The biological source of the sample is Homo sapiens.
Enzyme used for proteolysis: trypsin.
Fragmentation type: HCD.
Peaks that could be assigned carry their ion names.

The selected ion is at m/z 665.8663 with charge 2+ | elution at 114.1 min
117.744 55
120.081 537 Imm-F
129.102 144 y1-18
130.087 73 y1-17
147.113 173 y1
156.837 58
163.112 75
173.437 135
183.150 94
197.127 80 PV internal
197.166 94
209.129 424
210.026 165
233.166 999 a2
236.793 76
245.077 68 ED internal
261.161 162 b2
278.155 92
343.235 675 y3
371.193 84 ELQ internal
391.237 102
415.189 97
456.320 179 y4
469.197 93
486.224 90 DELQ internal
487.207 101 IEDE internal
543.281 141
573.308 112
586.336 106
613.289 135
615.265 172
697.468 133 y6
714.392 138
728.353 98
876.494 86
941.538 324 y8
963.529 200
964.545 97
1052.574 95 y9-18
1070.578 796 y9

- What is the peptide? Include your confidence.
  1. FIEDELQIPVK | high, 99%

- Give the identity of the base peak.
  m/z 233.166 = a2; the first 2 residues (FI), charge 1+, minus CO.